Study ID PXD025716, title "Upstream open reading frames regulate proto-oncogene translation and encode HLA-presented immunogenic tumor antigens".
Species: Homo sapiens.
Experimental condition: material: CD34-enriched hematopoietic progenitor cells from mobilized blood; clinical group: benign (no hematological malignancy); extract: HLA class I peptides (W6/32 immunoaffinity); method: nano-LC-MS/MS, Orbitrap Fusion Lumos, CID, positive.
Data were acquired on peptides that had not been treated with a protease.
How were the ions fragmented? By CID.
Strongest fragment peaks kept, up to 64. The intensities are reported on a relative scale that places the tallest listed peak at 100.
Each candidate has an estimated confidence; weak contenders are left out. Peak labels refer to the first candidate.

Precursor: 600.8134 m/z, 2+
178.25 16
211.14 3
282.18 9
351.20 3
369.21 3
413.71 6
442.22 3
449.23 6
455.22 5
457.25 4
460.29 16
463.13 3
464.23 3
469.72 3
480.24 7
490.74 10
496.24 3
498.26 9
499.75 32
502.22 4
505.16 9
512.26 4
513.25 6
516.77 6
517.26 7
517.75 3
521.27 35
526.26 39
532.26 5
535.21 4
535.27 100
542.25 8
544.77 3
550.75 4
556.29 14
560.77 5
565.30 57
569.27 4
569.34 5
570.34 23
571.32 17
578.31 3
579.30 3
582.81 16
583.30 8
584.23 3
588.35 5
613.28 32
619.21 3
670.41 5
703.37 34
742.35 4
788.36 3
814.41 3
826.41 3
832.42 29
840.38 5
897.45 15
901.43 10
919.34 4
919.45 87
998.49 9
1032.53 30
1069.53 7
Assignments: y4 at 460.29, y5 at 588.35, y6 at 703.37, y7 at 832.42, y8 at 919.45, y9 at 1032.53, y9^2+ at 516.77, y10^2+ at 565.30, b3 at 282.18, b4 at 369.21, b5 at 498.26, b6 at 613.28, b8 at 897.45, b8^2+ at 449.23, b9 at 998.49, b9^2+ at 499.75, b10 at 1069.53, b10^2+ at 535.27, y5-H2O at 570.34, y5-NH3 at 571.32, y7-H2O at 814.41, y8-H2O at 901.43, y10-H2O^2+ at 556.29, b4-H2O at 351.20, b5-H2O at 480.24, b9-H2O^2+ at 490.74, b10-H2O^2+ at 526.26, int(PL) at 211.14, int(QRTA) at 457.25, int(PLSED) at 542.25
Peptide: APLSEDQRTAL
Estimated confidence: secure, 99%
Also possible: none
Elemental formula: C50H85N15O19 | Monoisotopic mass: 1199.6146 Da | Error: -2.0 ppm | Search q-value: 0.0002 | From protein: Importin-8 (IPO8, O15397) | Precursor neutral mass: 1199.612 Da